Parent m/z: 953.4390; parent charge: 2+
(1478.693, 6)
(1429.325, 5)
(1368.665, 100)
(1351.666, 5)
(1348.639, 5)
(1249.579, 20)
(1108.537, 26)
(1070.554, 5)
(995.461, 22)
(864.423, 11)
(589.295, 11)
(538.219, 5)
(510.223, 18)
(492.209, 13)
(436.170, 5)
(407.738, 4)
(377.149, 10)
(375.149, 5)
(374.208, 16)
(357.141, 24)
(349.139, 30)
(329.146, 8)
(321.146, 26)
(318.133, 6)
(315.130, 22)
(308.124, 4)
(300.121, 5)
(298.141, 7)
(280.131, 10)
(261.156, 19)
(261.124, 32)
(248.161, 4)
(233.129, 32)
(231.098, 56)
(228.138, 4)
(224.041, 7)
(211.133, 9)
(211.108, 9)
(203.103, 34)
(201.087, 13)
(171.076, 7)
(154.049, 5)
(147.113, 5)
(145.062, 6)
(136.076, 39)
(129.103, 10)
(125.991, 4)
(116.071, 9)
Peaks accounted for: 1368.665 y11, 231.098 b2, 136.076 Y immonium, 203.103 a2, 261.124 YP internal, 233.129 YP-CO internal, 1108.537 y9, 357.141 b4-H2O, 995.461 y8, 261.156 y2, 510.223 a5, 374.208 PYI internal, 864.423 y7, 589.295 y5, 129.103 y1-H2O, 329.146 DNV internal, 145.062 SG internal, 318.133 b3, 300.121 b3-H2O, 538.219 b5, 147.113 y1, 375.149 b4, 308.124 SGY internal
Ranked matches:
#1 SE[Methyl]SGYPYIMFQDNVNK 90%
PTMs: methylation on E2
Calculated monoisotopic mass: 1904.8615 Da
Backbone bonds with an ion: 10 of 15
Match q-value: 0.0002
Protein match: Ribonucleoside-diphosphate reductase subunit alpha (nrdE, P50620)
Location: 351-366
Measured neutral mass: 1904.863 Da
Order not shown by the fragments: S1-E2, P6-Y7, F10-Q11, D12-V14

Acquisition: The analysed material came from Bacillus subtilis subsp. subtilis str. 168. The sample: strain: 168. Digestion enzyme: trypsin. MS used: Q Exactive.